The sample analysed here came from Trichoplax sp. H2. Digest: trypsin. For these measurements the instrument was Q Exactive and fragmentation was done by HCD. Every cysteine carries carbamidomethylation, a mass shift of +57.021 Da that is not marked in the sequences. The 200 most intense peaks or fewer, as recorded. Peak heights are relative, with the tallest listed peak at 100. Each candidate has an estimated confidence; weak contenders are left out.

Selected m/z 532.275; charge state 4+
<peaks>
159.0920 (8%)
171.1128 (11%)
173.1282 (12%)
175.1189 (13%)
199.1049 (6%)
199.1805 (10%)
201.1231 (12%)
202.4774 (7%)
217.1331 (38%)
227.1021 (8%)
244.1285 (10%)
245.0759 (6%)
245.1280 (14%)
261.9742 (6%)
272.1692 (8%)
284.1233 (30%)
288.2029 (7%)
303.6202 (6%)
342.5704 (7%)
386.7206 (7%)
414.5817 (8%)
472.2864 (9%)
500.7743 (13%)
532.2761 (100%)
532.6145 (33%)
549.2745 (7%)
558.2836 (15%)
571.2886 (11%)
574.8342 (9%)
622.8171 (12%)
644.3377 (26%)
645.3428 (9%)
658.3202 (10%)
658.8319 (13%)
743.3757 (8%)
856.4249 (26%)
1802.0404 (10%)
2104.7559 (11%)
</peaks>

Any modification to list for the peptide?
No.

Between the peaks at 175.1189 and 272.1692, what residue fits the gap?
The interval measures 97.0503 and matches proline (P), residue mass 97.0528.

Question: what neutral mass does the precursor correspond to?
2125.071 Da [(m/z − 1.00728) × 4].

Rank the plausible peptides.
AVPFPEGLAEDIDKGDVTPR
ID confidence: secure, 99%

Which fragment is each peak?
175.1189 is y1 | 272.1692 is y2 | 472.2864 is y4 | 644.3377 is y6 | 386.7206 is y7^2 | 500.7743 is y9^2 | 558.2836 is y10^2 | 622.8171 is y11^2 | 658.3202 is y12^2 | 743.3757 is y14^2 | 856.4249 is y16^2 | 571.2886 is y16^3 | 171.1128 is b2 | 549.2745 is y10-H2O^2 | 532.2761 is parent^4 | 173.1282 is int VT-CO | 201.1231 is int VT | 217.1331 is int PF-CO | 227.1021 is int PE | 244.1285 is int DK | 245.0759 is int ED | 245.1280 is int PF | 284.1233 is int PEG | 645.3428 is y6+i

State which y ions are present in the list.
y1, y2, y4, y6, y7, y9, y10, y11, y12, y14 and y16.

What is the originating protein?
Tr-type G domain-containing protein (TRIADDRAFT_37398, B3RSP1, Trichoplax adhaerens), residues 576 to 595.